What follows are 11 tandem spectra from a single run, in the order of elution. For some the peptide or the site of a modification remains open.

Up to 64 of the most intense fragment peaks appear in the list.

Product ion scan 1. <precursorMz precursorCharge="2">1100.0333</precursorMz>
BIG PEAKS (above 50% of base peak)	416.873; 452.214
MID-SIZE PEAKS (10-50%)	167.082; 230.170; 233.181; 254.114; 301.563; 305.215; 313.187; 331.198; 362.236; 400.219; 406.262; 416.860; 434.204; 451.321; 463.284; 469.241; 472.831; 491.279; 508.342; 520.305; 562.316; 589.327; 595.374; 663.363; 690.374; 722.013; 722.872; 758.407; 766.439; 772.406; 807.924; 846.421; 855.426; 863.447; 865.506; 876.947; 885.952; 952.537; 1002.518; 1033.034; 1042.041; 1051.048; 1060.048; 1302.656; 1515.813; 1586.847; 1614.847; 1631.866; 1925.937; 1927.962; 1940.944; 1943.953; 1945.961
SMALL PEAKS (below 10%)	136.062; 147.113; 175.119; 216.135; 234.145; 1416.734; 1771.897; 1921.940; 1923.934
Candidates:
#1 [TMTpro]-TNS[Phospho]TGGSSGNSVGGGSGK[TMTpro] (fair)
#2 [TMTpro]-TNST[Phospho]GGSSGNSVGGGSGK[TMTpro] (speculative)
Positional isomers that this scan does not fully resolve.
Annotation (first sequence): 305.215 is tag ion, 406.262 is b1, 451.321 is y1, 508.342 is y2, 520.305 is b2, 589.327 is b3-H3PO4, 595.374 is y3, 690.374 is b4-H3PO4, 766.439 is y6, 865.506 is y7, 952.537 is y8, 1051.048 is p-H3PO4²⁺

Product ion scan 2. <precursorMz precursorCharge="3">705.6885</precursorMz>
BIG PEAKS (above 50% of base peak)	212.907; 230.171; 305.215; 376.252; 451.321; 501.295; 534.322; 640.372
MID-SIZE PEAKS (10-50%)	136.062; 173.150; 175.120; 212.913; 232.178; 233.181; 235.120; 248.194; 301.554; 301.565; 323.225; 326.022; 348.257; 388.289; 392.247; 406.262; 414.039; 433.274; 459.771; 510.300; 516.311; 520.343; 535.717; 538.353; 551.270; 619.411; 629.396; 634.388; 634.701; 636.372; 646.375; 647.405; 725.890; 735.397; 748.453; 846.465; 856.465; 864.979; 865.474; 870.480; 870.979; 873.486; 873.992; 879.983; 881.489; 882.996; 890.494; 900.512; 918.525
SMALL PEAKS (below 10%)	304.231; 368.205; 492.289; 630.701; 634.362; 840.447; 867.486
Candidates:
#1 [TMTpro]-AGTITST[Phospho]PNRNS[Phospho]K[TMTpro] (fair)
#2 [TMTpro]-AGTITS[Phospho]TPNRNS[Phospho]K[TMTpro] (speculative)
Positional isomers that this scan does not fully resolve.
Annotation (first sequence): 305.215 is tag ion, 348.257 is a1, 368.205 is internal-PNR, 376.252 is b1, 433.274 is b2, 451.321 is y1, 501.295 is y6-H3PO4²⁺, 516.311 is b3-H2O, 520.343 is y2-H3PO4, 534.322 is b3, 619.411 is a4, 629.396 is b4-H2O, 634.388 is y3-H3PO4, 647.405 is b4, 748.453 is b5, 918.525 is b7-H3PO4

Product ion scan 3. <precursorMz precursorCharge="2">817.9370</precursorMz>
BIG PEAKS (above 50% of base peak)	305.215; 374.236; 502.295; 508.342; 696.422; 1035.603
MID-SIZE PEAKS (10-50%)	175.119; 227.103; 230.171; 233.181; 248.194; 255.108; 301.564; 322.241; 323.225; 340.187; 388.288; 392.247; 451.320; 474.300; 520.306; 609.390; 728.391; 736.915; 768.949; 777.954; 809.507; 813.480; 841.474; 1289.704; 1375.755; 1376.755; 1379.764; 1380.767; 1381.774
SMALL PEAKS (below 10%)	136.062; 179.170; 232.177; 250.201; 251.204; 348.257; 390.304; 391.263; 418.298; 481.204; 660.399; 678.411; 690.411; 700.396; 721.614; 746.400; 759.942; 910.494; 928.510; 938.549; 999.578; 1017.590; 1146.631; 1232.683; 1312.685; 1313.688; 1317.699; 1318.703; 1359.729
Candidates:
#1 [TMTpro]-S[Phospho]QPELSTGK[TMTpro] (firm)
Mods: a TMTpro tag on the N-terminus, phosphorylation on S1 and a TMTpro tag on K9 | Calculated mass: 1633.8573 Da | Mass error: +1.3 ppm | Bond coverage: 7 of 8
Annotation: 227.103 is internal-PE, 305.215 is tag ion, 340.187 is internal-PEL, 451.320 is y1, 502.295 is b2-H3PO4, 508.342 is y2, 609.390 is y3, 678.411 is y4-H2O, 696.422 is y4, 728.391 is b4-H3PO4, 768.949 is p-H3PO4²⁺, 809.507 is y5, 841.474 is b5-H3PO4, 928.510 is b6-H3PO4, 938.549 is y6, 1017.590 is y7-H2O, 1035.603 is y7, 1146.631 is y8-NH3

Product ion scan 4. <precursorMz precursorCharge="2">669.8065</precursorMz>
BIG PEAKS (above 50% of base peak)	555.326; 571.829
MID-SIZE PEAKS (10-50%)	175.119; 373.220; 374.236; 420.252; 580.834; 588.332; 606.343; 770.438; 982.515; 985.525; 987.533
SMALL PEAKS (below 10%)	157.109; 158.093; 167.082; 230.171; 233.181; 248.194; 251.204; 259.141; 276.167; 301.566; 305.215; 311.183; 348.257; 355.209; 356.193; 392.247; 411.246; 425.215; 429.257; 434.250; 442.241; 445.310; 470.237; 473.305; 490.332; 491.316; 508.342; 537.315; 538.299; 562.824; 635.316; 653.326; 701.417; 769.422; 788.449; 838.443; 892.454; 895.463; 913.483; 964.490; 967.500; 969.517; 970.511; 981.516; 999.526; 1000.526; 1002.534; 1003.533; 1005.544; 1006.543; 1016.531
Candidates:
#1 [TMTpro]-S[Phospho]VDIS[Phospho]PTR (firm)
Mods: a TMTpro tag on the N-terminus, phosphorylation on S1 and phosphorylation on S5 | Calculated mass: 1337.5954 Da | Mass error: +2.3 ppm | Bond coverage: 3 of 7
Annotation: 157.109 is y1-H2O, 158.093 is y1-NH3, 175.119 is y1, 259.141 is y2-NH3, 276.167 is y2, 305.215 is tag ion, 355.209 is y3-H2O, 356.193 is y3-NH3, 373.220 is y3, 442.241 is y4-H3PO4, 473.305 is b2-H3PO4, 555.326 is y5-H3PO4, 588.332 is b3-H3PO4, 701.417 is b4-H3PO4, 769.422 is y7-H3PO4

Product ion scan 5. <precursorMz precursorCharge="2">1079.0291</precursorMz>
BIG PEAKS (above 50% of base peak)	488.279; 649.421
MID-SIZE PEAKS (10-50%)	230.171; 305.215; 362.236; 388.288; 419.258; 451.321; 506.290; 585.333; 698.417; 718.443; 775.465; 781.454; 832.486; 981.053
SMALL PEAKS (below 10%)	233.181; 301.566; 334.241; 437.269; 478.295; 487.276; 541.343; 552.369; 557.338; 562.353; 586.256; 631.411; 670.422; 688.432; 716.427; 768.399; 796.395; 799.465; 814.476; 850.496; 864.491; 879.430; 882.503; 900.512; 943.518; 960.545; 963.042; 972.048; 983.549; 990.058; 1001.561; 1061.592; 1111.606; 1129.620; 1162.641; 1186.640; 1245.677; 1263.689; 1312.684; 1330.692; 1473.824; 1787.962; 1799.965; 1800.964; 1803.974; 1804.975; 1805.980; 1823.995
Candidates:
#1 [TMTpro]-GGS[Phospho]PLTTTQGGS[Phospho]PTK[TMTpro] (firm)
Mods: a TMTpro tag on the N-terminus, phosphorylation on S3, phosphorylation on S12 and a TMTpro tag on K15 | Calculated mass: 2156.0413 Da | Mass error: +1.1 ppm | Bond coverage: 7 of 14
Annotation: 305.215 is tag ion, 334.241 is a1, 362.236 is b1, 419.258 is b2, 451.321 is y1, 488.279 is b3-H3PO4, 552.369 is y2, 585.333 is b4-H3PO4, 586.256 is b3, 631.411 is y3-H2O, 649.421 is y3, 698.417 is b5-H3PO4, 718.443 is y4-H3PO4, 768.399 is a5, 775.465 is y5-H3PO4, 796.395 is b5, 799.465 is b6-H3PO4, 832.486 is y6-H3PO4, 879.430 is b6-H2O, 900.512 is b7-H3PO4, 960.545 is y7-H3PO4, 1001.561 is b8-H3PO4, 1061.592 is y8-H3PO4, 1129.620 is b9-H3PO4, 1162.641 is y9-H3PO4, 1186.640 is b10-H3PO4, 1263.689 is y10-H3PO4, 1473.824 is y12-H3PO4

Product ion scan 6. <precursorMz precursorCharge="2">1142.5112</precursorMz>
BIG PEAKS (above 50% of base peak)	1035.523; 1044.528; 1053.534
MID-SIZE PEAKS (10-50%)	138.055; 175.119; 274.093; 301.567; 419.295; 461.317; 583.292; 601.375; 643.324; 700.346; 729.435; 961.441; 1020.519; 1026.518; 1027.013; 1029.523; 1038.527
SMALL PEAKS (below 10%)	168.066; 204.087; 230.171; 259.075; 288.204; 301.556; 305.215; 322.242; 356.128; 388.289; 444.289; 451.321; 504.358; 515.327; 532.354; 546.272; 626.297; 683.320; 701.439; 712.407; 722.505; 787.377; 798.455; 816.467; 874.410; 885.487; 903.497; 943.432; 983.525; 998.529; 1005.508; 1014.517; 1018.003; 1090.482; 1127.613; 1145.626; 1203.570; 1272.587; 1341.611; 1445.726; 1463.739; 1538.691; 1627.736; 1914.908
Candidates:
#1 [+304.2071]-RAS[+79.9663]QSS[+79.9663]LESSSGPPC[+58.0055]IR (fair)
#2 [+304.2071]-RAS[+79.9663]QSSLES[+79.9663]SSGPPC[+58.0055]IR (speculative)
#3 [+304.2071]-RASQS[+79.9663]S[+79.9663]LESSSGPPC[+58.0055]IR (speculative)
Positional isomers that this scan does not fully resolve.
Annotation (first sequence): 175.119 is y1, 288.204 is y2, 305.215 is tag ion, 356.128 is internal-PPC[+58.0055], 461.317 is b1, 504.358 is a2, 515.327 is b2-NH3, 532.354 is b2, 546.272 is y4, 601.375 is b3-H3PO4, 626.297 is y5-NH3, 643.324 is y5, 683.320 is y6-NH3, 700.346 is y6, 729.435 is b4-H3PO4, 787.377 is y7, 816.467 is b5-H3PO4, 874.410 is y8, 943.432 is y9-H2O, 961.441 is y9, 1090.482 is y10, 1203.570 is y11, 1272.587 is y12-H3PO4

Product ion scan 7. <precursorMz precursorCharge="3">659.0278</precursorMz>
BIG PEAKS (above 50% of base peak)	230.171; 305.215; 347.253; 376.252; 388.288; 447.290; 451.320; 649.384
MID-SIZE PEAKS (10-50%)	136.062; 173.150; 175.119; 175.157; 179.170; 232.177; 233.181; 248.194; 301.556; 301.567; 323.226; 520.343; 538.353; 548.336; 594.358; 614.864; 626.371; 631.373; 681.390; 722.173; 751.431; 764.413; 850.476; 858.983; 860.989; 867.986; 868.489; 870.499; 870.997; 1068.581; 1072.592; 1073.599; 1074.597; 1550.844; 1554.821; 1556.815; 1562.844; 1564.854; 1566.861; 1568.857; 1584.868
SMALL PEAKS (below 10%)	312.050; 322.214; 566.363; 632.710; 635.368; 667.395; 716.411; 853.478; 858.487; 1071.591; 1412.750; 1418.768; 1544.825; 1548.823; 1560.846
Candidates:
#1 [TMTpro]-AAFSK[TMTpro]DES[Phospho]K[TMTpro] (good)
Mods: a TMTpro tag on the N-terminus, a TMTpro tag on K5, phosphorylation on S8 and a TMTpro tag on K9 | Calculated mass: 1974.0645 Da | Mass error: -1.5 ppm | Bond coverage: 6 of 8
Annotation: 305.215 is tag ion, 376.252 is b1, 447.290 is b2, 451.320 is y1, 520.343 is y2-H3PO4, 566.363 is a3, 594.358 is b3, 614.864 is b6²⁺, 626.371 is p-H3PO4³⁺, 635.368 is internal-SK[TMTpro]D, 649.384 is y3-H3PO4, 681.390 is b4, 751.431 is y8-H3PO4²⁺, 764.413 is y4-H3PO4

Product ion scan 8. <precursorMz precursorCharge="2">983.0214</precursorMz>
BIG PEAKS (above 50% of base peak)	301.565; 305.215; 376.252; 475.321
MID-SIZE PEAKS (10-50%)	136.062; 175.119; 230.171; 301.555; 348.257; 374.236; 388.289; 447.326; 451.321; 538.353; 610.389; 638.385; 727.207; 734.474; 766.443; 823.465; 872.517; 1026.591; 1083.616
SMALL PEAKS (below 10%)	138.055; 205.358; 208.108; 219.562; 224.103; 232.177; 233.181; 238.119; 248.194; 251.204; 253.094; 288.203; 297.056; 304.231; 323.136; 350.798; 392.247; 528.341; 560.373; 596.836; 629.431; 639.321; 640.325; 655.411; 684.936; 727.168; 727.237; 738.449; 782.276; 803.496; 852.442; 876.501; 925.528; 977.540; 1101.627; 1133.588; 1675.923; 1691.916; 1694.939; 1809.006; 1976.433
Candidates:
#1 [TMTpro]-AVYQGPGSS[Phospho]PVK[TMTpro]S (good)
#2 [TMTpro]-AVYQGPGS[Phospho]SPVK[TMTpro]S (speculative)
Positional isomers that this scan does not fully resolve.
Mods: a TMTpro tag on the N-terminus, phosphorylation on S9 and a TMTpro tag on K12 | Calculated mass: 1964.0265 Da | Mass error: +0.9 ppm | Bond coverage: 8 of 12
Annotation (first sequence): 305.215 is tag ion, 348.257 is a1, 376.252 is b1, 447.326 is a2, 475.321 is b2, 538.353 is y2, 610.389 is a3, 629.431 is internal-PVK[TMTpro], 638.385 is b3, 734.474 is y4, 738.449 is a4, 766.443 is b4, 803.496 is y5-H3PO4, 823.465 is b5, 977.540 is b7, 1101.627 is y9-H3PO4, 1133.588 is b9-H3PO4

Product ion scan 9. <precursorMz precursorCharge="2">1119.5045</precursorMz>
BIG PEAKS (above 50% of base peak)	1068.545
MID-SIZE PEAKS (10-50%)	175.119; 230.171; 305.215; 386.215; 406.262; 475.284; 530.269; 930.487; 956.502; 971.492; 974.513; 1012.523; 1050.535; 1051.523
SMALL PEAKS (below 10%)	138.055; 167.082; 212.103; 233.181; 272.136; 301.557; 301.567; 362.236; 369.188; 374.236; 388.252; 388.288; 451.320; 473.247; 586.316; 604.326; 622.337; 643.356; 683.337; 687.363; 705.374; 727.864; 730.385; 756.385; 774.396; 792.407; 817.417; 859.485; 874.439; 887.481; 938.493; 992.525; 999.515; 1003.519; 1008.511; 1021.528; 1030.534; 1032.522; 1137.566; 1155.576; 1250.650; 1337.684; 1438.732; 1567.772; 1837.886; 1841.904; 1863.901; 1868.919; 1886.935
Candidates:
#1 [TMTpro]-TS[Phospho]ETSIS[Phospho]PPGSSIGSPNR (good)
#2 [TMTpro]-T[Phospho]SETSIS[Phospho]PPGSSIGSPNR (speculative)
Positional isomers that this scan does not fully resolve.
Mods: a TMTpro tag on the N-terminus, phosphorylation on S2 and phosphorylation on S7 | Calculated mass: 2236.9939 Da | Mass error: +0.3 ppm | Bond coverage: 11 of 17
Annotation (first sequence): 175.119 is y1, 212.103 is internal-PN, 272.136 is y2-NH3, 305.215 is tag ion, 369.188 is y3-NH3, 386.215 is y3, 406.262 is b1, 473.247 is y4, 475.284 is b2-H3PO4, 530.269 is y5, 604.326 is b3-H3PO4, 643.356 is y6, 705.374 is b4-H3PO4, 730.385 is y7, 792.407 is b5-H3PO4, 817.417 is y8, 874.439 is y9, 971.492 is y10, 1050.535 is y11-H2O, 1051.523 is y11-NH3, 1068.545 is y11, 1137.566 is y12-H3PO4, 1250.650 is y13-H3PO4, 1337.684 is y14-H3PO4, 1438.732 is y15-H3PO4, 1567.772 is y16-H3PO4

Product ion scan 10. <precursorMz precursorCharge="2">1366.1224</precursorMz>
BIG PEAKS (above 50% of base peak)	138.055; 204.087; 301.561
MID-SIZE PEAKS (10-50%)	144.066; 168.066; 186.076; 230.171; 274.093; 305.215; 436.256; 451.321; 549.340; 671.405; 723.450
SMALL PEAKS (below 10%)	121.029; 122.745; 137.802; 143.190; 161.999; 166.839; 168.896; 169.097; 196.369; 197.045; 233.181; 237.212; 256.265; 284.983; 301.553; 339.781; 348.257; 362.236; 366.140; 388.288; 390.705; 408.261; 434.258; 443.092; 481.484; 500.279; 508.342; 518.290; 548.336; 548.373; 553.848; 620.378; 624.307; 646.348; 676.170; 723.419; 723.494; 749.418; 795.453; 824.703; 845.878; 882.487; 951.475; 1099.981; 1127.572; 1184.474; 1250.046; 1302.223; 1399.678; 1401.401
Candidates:
#1 [TMTpro]-MLAESDDSGDEES[Phospho]VSQTDK[TMTpro] (tentative)
#2 [TMTpro]-MLAESDDS[Phospho]GDEESVSQTDK[TMTpro] (speculative)
Positional isomers that this scan does not fully resolve.
Annotation (first sequence): 305.215 is tag ion, 408.261 is a1, 436.256 is b1, 451.321 is y1, 548.336 is y2-H2O, 549.340 is b2, 620.378 is b3, 749.418 is b4, 795.453 is y4, 882.487 is y5, 951.475 is b6

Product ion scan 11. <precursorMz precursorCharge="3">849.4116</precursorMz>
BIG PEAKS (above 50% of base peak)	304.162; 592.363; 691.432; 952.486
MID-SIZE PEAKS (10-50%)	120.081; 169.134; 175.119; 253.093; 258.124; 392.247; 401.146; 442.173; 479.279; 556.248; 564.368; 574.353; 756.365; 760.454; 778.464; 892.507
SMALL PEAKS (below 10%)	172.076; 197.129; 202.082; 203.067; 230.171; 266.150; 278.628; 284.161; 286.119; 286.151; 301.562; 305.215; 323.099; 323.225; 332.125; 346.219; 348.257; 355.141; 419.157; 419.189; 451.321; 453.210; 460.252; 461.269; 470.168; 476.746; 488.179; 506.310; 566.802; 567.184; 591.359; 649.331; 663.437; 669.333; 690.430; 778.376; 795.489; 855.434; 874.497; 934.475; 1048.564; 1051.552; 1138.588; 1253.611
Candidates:
#1 [TMTpro]-SSIVSNSS[Phospho]FDSVPVSLHDER (fair)
#2 [TMTpro]-SSIVSNS[Phospho]SFDSVPVSLHDER (speculative)
Positional isomers that this scan does not fully resolve.
Annotation (first sequence): 120.081 is F immonium, 169.134 is internal-VP-CO, 175.119 is y1, 197.129 is internal-VP, 202.082 is internal-SN, 203.067 is internal-DS, 253.093 is internal-HD, 266.150 is internal-SVP-H2O, 278.628 is y4²⁺, 284.161 is internal-SVP, 286.151 is y2-H2O, 304.162 is y2, 305.215 is tag ion, 392.247 is b1, 419.189 is y3, 453.210 is internal-SLHD, 461.269 is b2-H2O, 476.746 is y8²⁺, 479.279 is b2, 556.248 is y4, 564.368 is a3, 574.353 is b3-H2O, 592.363 is b3, 649.331 is internal-PVSLHD, 663.437 is a4, 669.333 is y5, 691.432 is b4, 756.365 is y6, 760.454 is b5-H2O, 778.464 is b5, 855.434 is y7, 874.497 is b6-H2O, 892.507 is b6, 934.475 is y8-H2O, 952.486 is y8, 1048.564 is b8-H3PO4, 1051.552 is y9, 1138.588 is y10, 1253.611 is y11

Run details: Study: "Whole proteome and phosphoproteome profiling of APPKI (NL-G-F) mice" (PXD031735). The biological material was derived from Mus musculus. Enzyme used for proteolysis: trypsin. Instrument: Q Exactive HF, HCD.